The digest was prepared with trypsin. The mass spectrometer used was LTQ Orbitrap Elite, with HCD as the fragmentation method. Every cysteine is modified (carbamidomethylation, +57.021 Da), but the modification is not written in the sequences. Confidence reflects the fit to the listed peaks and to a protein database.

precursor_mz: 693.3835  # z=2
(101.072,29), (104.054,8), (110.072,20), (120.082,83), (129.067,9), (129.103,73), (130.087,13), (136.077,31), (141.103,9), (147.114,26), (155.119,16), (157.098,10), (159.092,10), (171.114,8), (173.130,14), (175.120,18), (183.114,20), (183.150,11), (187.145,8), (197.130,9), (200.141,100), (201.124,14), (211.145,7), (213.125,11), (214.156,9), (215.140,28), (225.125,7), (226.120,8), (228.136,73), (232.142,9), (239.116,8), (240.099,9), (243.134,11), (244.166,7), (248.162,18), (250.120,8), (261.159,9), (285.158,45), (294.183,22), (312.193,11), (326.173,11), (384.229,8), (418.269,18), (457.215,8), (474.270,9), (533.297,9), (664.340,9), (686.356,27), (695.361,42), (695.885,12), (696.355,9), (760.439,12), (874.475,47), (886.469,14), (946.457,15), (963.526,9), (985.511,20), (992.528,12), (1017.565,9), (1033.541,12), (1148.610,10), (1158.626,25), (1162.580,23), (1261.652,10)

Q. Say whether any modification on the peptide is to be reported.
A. No, there is none to report.

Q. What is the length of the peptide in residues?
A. Length: 13 residues.

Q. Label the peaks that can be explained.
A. 101.072 (imm Q), 104.054 (imm M), 129.103 (y1-H2O), 130.087 (y1-NH3), 147.114 (y1), 200.141 (a2), 228.136 (b2), 248.162 (y2), 285.158 (b3), 384.229 (b4), 418.269 (y4), 457.215 (internal PLMD), 533.297 (y5), 664.340 (y6), 874.475 (y8), 985.511 (y9-NH3), 1158.626 (y11)

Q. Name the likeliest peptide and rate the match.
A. NIGVQPLMDGITK
Estimated confidence: 99%
Could also be: none

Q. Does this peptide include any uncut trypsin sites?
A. The peptide contains none.

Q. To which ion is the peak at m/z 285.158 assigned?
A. The peak at m/z 285.158 belongs to b3, i.e. the first 3 residues (NIG), charge 1+.